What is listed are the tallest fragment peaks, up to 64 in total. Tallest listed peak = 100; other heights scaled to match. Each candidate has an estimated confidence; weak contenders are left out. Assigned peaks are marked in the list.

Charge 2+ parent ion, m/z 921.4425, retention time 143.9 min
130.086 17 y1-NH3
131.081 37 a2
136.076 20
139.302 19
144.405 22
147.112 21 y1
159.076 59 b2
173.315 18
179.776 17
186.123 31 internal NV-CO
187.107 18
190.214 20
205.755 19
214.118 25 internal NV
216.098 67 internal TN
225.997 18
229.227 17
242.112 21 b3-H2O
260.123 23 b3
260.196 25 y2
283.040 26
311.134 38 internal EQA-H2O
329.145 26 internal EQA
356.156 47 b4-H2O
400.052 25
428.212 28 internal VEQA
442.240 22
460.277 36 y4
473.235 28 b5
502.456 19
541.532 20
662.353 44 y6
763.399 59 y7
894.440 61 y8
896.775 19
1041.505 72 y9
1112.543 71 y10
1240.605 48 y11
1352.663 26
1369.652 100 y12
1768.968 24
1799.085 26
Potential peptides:
* SATNVEQAFMTMAAEIK, 0.99
Elemental formula: C78H128N20O27S2; Calculated mass: 1840.8699 Da; Error: +0.3 ppm; Share of listed intensity explained: 71%; Cleavages seen: 12 of 16; Species: Sparus aurata

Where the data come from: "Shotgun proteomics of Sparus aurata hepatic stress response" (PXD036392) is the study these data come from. Organism(s): Sparus aurata. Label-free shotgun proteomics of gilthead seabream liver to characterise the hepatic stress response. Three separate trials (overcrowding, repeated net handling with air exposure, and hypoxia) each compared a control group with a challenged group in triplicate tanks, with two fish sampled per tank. Recorded for this sample: material: liver; trial: overcrowding; time: 54 days. The proteins underwent trypsin digestion. MS used: Q Exactive.